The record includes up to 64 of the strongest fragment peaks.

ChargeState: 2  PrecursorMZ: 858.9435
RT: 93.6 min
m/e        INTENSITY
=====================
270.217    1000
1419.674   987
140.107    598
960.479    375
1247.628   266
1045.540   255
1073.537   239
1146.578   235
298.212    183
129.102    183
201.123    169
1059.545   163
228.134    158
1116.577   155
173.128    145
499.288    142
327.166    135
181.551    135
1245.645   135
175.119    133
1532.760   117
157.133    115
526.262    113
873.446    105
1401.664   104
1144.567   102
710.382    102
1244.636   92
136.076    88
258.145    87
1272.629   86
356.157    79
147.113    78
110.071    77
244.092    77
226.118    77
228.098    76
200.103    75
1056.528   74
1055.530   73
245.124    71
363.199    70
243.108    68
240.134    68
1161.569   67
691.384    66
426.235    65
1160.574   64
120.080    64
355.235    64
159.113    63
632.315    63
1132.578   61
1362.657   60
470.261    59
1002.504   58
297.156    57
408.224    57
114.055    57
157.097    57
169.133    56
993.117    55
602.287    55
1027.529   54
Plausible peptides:
- K[+56.0262]IGDTSVSYK[+56.0262]YTSR [85%]
Modifications: propionylation on K1 and propionylation on K10; Formula: C76H121N19O26; Calculated mass: 1715.8730 Da; Mass error: -0.3 ppm; Share of listed intensity explained: 49%; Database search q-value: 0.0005; Organism: Homo sapiens; Residues the ladder does not order: T12-S13
What each peak is: [(175.119, "y1 +R"), (363.199, "y3 +TS"), (526.262, "y4 +Y"), (710.382, "y5 +K[+56.0262]"), (873.446, "y6 +Y"), (960.479, "y7 +S"), (1059.545, "y8 +V"), (1146.578, "y9 +S"), (1247.628, "y10 +T"), (1362.657, "y11 +D"), (1419.674, "y12 +G"), (1532.760, "y13 +I"), (298.212, "b2 +K[+56.0262]I"), (355.235, "b3 +G"), (470.261, "b4 +D"), (245.124, "y2-NH3"), (1401.664, "y12-H2O"), (157.133, "a1"), (270.217, "a2"), (136.076, "imm(Y)")]

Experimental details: The study's record names Escherichia coli and Homo sapiens. Sample details: strain: A549; material: cells; treatment: 4% formaldehyde fixation; dose: 1 mM labeling reagent; time: 30 min labeling; medium: Ham's F-12K with 10% FBS. The proteins had been digested by trypsin. The measurements used Orbitrap Eclipse as the mass spectrometer and HCD for fragmentation.